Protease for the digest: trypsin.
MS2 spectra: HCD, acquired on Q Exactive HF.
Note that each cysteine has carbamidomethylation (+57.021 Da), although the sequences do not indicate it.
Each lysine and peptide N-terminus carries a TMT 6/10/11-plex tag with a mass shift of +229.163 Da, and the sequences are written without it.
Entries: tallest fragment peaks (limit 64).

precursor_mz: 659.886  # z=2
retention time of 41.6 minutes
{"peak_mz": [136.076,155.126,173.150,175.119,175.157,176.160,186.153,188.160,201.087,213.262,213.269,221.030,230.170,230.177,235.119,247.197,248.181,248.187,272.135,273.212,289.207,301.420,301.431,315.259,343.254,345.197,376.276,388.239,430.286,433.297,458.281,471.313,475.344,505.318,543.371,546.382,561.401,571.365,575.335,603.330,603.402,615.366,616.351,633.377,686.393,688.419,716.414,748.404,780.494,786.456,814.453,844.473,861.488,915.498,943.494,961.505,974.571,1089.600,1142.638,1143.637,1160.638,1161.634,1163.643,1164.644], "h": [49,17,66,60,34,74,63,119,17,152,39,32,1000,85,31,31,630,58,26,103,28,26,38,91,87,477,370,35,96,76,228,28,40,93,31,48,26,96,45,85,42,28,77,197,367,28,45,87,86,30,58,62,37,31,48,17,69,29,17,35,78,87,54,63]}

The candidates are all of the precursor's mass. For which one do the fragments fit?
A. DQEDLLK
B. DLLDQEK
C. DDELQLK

Answer: B

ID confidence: confident, 99%
Peak identities:
| m/z | ion |
|---|---|
| 376.276 | y1+ |
| 505.318 | y2+ |
| 633.377 | y3+ |
| 748.404 | y4+ |
| 861.488 | y5+ |
| 974.571 | y6+ |
| 345.197 | b1+ |
| 458.281 | b2+ |
| 571.365 | b3+ |
| 686.393 | b4+ |
| 814.453 | b5+ |
| 943.494 | b6+ |
| 615.366 | y3-H2O+ |
| 616.351 | y3-NH3+ |
| 430.286 | a2+ |
| 543.371 | a3+ |
| 786.456 | a5+ |
| 915.498 | a6+ |
| 230.170 | tag ion |